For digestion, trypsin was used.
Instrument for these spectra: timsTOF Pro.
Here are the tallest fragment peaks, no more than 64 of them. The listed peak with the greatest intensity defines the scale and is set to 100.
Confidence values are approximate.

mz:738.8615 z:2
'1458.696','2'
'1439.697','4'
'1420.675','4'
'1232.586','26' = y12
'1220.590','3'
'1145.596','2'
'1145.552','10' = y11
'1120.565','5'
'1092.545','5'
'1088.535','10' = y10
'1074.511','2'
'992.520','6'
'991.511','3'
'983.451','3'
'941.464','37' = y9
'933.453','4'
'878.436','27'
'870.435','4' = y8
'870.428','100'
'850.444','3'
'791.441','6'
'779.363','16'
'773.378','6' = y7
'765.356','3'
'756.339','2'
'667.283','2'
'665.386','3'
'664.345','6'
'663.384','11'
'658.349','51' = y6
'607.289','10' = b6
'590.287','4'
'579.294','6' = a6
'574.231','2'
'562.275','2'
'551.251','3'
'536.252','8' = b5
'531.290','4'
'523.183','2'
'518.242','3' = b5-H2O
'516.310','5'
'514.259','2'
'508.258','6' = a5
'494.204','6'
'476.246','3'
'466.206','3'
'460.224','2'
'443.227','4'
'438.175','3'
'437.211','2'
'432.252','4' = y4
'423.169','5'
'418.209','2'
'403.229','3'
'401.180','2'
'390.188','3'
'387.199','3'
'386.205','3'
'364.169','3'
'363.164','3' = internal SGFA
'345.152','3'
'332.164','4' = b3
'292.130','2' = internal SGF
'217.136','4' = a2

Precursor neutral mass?
Mass (neutral) 1475.708 Da, computed as (m/z − 1.00728) × 2.

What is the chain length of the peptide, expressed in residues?
14 residues in total.

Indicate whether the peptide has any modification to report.
The answer is no.

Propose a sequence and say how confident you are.
MLSGFAPDPESLGR (almost certain, 99%)
Likely interfering peptide: LGEHNIDVLEGNEQFINAAK, 3+, precursor 737.70. Ions: 403.229 [y4], 437.211 [b4], 516.310 [y5], 663.384 [y6], 779.363 [b7], 791.441 [y7], 878.436 [b8], 991.511 [b9], 1120.565 [b10], 1220.590 [y11], 1420.675 [b13]